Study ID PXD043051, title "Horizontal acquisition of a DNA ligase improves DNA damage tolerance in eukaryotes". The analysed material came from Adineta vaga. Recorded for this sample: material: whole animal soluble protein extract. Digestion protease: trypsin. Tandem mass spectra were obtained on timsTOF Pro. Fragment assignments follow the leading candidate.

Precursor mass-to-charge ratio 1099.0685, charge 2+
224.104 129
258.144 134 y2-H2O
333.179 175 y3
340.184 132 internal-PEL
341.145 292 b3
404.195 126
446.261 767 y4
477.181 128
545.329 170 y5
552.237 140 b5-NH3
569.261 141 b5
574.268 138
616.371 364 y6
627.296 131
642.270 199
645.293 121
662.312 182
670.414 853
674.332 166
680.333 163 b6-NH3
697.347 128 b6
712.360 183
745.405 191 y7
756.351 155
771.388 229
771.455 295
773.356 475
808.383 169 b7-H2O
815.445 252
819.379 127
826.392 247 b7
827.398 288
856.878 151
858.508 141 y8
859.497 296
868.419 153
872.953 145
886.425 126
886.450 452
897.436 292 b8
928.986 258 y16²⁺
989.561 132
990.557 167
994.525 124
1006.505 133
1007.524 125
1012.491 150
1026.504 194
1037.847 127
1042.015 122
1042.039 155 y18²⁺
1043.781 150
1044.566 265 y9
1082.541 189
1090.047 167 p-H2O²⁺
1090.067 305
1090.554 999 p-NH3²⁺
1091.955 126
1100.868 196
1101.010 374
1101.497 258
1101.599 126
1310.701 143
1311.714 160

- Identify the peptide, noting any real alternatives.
  NPELDKEAQQWIEAVIGEK (0.99)

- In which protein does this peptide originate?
  Calponin-homology (CH) domain-containing protein (EDS130_LOCUS12131, A0A814CUG7, Adineta ricciae), residues 345 to 363 (other genes whose proteins hold it: 5).

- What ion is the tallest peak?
  You are looking at p-NH3²⁺ at m/z 1090.554, which corresponds to the whole peptide after loss of ammonia.

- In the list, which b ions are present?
  b3, b5, b6, b7 and b8.

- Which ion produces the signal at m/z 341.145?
  m/z 341.145 corresponds to b3, i.e. the first 3 residues (NPE), charge 1+.